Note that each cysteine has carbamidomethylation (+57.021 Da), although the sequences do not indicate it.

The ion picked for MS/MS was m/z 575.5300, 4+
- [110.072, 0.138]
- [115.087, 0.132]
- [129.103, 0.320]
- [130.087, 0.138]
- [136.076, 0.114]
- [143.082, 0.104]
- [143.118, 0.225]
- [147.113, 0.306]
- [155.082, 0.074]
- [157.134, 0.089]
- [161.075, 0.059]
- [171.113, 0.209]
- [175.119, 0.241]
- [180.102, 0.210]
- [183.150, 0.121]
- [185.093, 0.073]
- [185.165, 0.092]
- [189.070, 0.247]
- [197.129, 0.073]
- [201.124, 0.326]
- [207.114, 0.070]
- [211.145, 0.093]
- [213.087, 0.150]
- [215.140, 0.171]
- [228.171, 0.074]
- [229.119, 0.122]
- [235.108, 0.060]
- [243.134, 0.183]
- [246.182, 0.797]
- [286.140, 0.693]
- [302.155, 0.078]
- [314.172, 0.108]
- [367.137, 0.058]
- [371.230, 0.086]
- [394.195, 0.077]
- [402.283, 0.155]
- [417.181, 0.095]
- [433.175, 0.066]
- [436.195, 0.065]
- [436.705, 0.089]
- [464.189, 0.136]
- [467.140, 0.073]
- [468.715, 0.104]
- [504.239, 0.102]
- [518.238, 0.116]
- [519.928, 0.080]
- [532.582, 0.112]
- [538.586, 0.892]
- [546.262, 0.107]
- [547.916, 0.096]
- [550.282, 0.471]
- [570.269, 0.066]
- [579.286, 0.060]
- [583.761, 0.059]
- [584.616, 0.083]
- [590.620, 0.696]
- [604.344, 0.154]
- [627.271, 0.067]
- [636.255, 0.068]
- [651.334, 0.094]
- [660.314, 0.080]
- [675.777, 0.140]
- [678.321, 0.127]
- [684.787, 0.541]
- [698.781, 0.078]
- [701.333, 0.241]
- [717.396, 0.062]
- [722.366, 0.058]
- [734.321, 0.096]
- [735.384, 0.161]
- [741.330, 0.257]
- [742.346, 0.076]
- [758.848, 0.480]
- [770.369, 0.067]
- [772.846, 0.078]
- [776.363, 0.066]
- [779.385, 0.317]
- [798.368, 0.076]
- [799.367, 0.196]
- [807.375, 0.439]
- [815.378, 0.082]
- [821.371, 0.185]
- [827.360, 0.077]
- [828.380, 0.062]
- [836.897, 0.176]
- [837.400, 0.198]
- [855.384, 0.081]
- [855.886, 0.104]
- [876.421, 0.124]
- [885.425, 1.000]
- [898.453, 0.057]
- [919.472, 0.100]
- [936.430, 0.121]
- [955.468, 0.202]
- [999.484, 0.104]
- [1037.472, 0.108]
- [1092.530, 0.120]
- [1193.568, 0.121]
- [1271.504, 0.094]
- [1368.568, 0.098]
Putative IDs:
1. MGLDLPDGGHLTHGYMSDVKR, confident
Mods: none
Formula: C98H155N29O31S2
Theoretical neutral mass: 2298.0885 Da
Error: +1.0 ppm
Share of listed intensity explained: 36%
Bonds covered: 16 of 20
Observed mass: 2298.091 Da
Stretches of unproven order: M1-G2, H10-L11, S17-D18, V19-K20
Ions assigned: [(175.119, "y1"), (402.283, "y3"), (604.344, "y5"), (735.384, "y6"), (898.453, "y7"), (955.468, "y8"), (1092.530, "y9"), (1193.568, "y10"), (722.366, "y12++"), (779.385, "y14++"), (519.928, "y14+++"), (836.897, "y15++"), (885.425, "y16++"), (590.620, "y16+++"), (999.484, "y18++"), (189.070, "b2"), (302.155, "b3"), (417.181, "b4"), (742.346, "b7"), (799.367, "b8"), (701.333, "b14++"), (828.380, "y15-NH3++"), (876.421, "y16-H2O++"), (161.075, "a2"), (286.140, "GLD internal"), (367.137, "DGGH internal"), (433.175, "MSDV internal"), (464.189, "PDGGH internal"), (110.072, "imm. H"), (136.076, "imm. Y"), (837.400, "y15++ iso1")]

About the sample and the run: Origin (species): Homo sapiens. Fragmentation type: HCD.